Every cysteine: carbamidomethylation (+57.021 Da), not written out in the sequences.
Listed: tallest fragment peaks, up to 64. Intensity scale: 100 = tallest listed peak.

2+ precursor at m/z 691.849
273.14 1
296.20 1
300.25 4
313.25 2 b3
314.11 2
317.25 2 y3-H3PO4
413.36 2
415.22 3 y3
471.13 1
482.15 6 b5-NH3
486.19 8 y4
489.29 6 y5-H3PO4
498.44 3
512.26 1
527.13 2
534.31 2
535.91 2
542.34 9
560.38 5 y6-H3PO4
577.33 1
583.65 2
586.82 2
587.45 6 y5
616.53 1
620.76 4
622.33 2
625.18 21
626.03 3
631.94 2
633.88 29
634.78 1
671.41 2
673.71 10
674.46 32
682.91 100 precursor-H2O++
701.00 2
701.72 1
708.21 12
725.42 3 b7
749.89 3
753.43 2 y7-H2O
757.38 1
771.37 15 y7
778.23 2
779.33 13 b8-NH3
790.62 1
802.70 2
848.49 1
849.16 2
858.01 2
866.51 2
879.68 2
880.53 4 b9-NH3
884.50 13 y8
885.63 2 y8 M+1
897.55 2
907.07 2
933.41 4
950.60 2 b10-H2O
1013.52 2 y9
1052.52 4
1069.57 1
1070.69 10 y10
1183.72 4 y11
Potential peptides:
1) QAIGELLATATS[+79.9663]K 85%
2) QAIGELLATAT[+79.9663]SK 15%
PTMs: phosphorylation on S12 | Formula: C56H100N15O23P | Matched intensity: 53% | Bonds covered: 9 of 12 | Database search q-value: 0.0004 | Observed mass: 1381.683 Da | Order not shown by the fragments: Q1-A2, T11-K13

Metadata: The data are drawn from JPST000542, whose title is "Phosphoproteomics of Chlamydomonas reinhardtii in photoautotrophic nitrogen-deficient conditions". The sample: organism: Chlamydomonas reinhardtii; material: cells; genotype: wild type; medium: photoautotrophic, nitrogen-deficient, air with 5% CO2. Cleavage enzyme: trypsin. Instrument of acquisition: LTQ Orbitrap. MS2 resolution: low (0.5 m/z tolerance).